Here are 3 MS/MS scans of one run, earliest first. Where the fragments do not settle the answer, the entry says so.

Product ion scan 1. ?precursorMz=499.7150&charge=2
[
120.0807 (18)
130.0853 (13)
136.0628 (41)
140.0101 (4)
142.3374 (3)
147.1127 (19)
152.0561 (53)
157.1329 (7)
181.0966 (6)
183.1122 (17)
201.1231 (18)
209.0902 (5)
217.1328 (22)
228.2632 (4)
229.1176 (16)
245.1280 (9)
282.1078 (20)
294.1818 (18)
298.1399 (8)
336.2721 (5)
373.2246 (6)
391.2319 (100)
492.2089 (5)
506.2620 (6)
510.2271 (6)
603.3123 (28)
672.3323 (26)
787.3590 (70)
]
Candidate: LDS(+79.97)PDPFK
Match confidence: firm, 99%
Mods: phosphorylation on S3 | Chemical formula: C42H64N9O17P | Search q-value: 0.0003
Fragment assignments: imm. F 120.08, y1-NH3+ 130.09, y1+ 147.11, a2+ 201.12, int. PF-CO 217.13, b2+ 229.12, int. PF 245.13, y2+ 294.18, b3-H3PO4+ 298.14, y3-H2O+ 373.22, y3+ 391.23, y4+ 506.26, b5-H3PO4+ 510.23, y5+ 603.31, y6-H3PO4+ 672.33, y7-H3PO4+ 787.36

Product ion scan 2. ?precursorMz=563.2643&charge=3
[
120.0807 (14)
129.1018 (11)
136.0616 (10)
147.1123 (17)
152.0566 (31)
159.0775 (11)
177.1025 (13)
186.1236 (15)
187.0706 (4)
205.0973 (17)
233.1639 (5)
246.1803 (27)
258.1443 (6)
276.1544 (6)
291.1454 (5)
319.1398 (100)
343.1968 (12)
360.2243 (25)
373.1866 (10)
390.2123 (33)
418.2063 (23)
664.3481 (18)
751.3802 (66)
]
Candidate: DANVS(+79.97)GTLVSSSTLEK
Match confidence: tentative, 55%
Alternatives: DANVSGT(+79.97)LVSSSTLEK - speculative, 35%
The site of the modification is ambiguous.
Fragment assignments (best match): y1-H2O+ 129.10, y1+ 147.11, a2+ 159.08, b2+ 187.07, y2-H2O+ 258.14, y2+ 276.15, y6+ 664.35, y7+ 751.38

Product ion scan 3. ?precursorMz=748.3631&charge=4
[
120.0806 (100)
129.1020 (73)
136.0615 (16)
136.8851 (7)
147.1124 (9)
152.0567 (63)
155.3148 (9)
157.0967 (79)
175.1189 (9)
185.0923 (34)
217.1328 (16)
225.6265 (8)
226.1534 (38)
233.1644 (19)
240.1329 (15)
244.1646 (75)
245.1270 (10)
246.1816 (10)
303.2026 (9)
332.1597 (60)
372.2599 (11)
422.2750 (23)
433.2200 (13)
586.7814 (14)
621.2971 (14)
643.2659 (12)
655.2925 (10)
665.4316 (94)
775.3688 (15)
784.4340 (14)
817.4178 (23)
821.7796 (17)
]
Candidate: SPFIEEQLHTVLEKS(+79.97)PENS(+79.97)PPVKPK
Match confidence: good, 90%
Mods: phosphorylation on S15 and phosphorylation on S19 | Chemical formula: C128H206N32O46P2
Fragment assignments: imm. F 120.08, y1-H2O+ 129.10, y1+ 147.11, a2+ 157.10, b2+ 185.09, int. PF-CO 217.13, y2-H2O+ 226.15, y2+ 244.16, int. PF 245.13, b3+ 332.16, y3+ 372.26, int. PPVK 422.28, y10++ 586.78, y11-H3PO4++ 621.30, y6+ 665.43

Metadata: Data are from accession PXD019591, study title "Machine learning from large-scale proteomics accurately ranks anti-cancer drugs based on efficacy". Sample: Homo sapiens. Urea lysis, trypsin digestion, Oasis HLB desalting, TiO2 phosphopeptide enrichment; LC-MS/MS on Dionex UltiMate 3000 with Q Exactive Plus, 60 min gradient, data-dependent HCD acquisition. Experimental condition: material: cancer cell line. The protease used was trypsin. Instrument = Q Exactive Plus.